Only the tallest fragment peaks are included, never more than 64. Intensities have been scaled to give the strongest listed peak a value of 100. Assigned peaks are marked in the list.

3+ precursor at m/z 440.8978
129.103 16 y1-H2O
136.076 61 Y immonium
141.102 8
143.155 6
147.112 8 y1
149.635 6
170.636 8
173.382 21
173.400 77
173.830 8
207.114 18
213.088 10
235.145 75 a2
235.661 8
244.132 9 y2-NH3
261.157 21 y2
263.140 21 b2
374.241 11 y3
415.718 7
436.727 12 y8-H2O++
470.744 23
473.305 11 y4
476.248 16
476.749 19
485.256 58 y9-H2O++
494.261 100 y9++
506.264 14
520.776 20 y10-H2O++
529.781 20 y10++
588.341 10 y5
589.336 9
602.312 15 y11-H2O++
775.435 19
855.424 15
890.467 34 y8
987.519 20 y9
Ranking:
1. VYAPNSTDVINK (almost certain)
Modified residues: none; Calculated monoisotopic mass: 1319.6721 Da; Precursor mass error: -0.4 ppm; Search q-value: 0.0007; From protein: Uncharacterized protein (FEAC_09450, A0A0D8FVC6); Position in protein: 162-173; Observed mass: 1319.672 Da; Peptide ends: one end was not made by the enzyme; Residues the ladder does not order: V1-Y2, N5-T7

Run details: Sample species: Ferrimicrobium acidiphilum DSM 19497. Conditions of this sample: run type: fraction series; strain: DSM 19497; material: cells; fraction: basic reverse phase fraction 05. The peptides come from proteins digested with trypsin. Instrument used: Orbitrap Fusion. Fragmentation used: HCD.